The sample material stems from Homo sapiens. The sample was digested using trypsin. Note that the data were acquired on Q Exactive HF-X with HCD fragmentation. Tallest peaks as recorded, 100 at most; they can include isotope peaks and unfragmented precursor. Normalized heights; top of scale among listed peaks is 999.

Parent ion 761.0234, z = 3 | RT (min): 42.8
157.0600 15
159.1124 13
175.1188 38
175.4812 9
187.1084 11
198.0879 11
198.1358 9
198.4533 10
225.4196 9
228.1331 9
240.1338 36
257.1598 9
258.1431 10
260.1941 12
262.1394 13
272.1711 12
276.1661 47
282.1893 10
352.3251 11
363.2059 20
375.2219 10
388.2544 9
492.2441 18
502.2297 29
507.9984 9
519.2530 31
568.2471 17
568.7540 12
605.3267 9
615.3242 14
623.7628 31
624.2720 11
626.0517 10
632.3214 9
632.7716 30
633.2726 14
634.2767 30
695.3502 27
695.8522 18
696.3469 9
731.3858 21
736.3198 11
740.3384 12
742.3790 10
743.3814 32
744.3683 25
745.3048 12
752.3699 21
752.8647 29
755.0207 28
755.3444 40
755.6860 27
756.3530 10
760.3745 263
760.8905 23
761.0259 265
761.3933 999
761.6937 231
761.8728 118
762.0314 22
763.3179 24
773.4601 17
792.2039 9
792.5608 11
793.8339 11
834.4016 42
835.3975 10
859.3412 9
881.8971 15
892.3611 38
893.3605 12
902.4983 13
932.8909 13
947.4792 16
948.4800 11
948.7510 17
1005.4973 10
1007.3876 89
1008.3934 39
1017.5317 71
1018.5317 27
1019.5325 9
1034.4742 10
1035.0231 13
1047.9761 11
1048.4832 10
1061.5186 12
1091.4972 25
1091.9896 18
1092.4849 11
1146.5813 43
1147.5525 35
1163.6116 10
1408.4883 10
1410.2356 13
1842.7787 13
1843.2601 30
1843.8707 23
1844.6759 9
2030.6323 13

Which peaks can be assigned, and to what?
175.1188: y1+; 276.1661: y2+; 519.2530: y4+; 634.2767: y5+; 763.3179: y6+; 892.3611: y7+; 1007.3876: y8+; 568.2471: y9++; 632.7716: y10++; 1047.9761: y17++; 1091.4972: y18++; 187.1084: b2+; 258.1431: b3+; 773.4601: b7+; 902.4983: b8+; 1017.5317: b9+; 1146.5813: b10+; 695.3502: b12++; 881.8971: b15++; 502.2297: y4-NH3+; 745.3048: y6-H2O+; 623.7628: y10-H2O++; 240.1338: b3-H2O+; 159.1124: a2+; 755.0207: parent-H2O+++; 755.3444: parent-NH3+++; 761.0259: parent+++; 568.7540: y9++ 13C; 633.2726: y10++ 13C; 695.8522: b12++ 13C; 893.3605: y7+ 13C; 1008.3934: y8+ 13C; 1018.5317: b9+ 13C; 1019.5325: b9+ 13C2; 1048.4832: y17++ 13C; 1091.9896: y18++ 13C; 1092.4849: y18++ 13C2

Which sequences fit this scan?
{"VSAIRFVEDEKDEEDNETR": 0.99}

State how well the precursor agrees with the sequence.
From the calculated m/z, 761.0241, an error of -1.0 ppm follows.

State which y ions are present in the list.
y1, y2, y4, y5, y6, y7, y8, y9, y10, y17 and y18.

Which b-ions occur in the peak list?
b2, b3, b7, b8, b9, b10, b12 and b15.